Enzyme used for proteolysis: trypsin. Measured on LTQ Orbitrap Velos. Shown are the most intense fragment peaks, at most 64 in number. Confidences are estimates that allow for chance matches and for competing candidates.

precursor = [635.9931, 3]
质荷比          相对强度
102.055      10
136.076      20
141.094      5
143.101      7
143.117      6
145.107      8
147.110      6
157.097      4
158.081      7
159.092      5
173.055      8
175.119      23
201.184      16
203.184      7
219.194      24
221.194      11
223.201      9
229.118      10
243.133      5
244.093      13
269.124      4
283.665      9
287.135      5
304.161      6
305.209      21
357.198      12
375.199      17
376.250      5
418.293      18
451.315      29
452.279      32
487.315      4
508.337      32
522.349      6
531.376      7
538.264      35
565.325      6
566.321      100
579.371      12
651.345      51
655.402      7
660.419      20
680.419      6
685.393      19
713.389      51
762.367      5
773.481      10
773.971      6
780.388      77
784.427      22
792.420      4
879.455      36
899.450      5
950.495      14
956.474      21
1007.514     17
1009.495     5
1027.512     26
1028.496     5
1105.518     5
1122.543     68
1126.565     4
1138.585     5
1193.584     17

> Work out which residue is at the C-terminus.
Arginine, i.e. R.

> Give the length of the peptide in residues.
Number of residues: 14.

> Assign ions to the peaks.
175.119 y1+, 304.161 y2+, 375.199 y3+, 538.264 y4+, 651.345 y5+, 780.388 y6+, 879.455 y7+, 950.495 y8+, 1007.514 y9+, 1122.543 y10+, 1193.584 y11+, 452.279 b1+, 566.321 b2+, 713.389 b3+, 784.427 b4+, 899.450 b5+, 956.474 b6+, 1027.512 b7+, 1126.565 b8+, 287.135 y2-NH3+, 762.367 y6-H2O+, 1105.518 y10-NH3+, 1009.495 b7-H2O+, 685.393 a3+, 173.055 int DG, 229.118 int VE, 243.133 int EL, 244.093 int ADG, 102.055 E immonium, 136.076 Y immonium

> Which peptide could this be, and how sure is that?
(itraq8)-FNFADGAVELYAER
Confidence: very strong, 99%

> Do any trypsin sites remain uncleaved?
None were missed.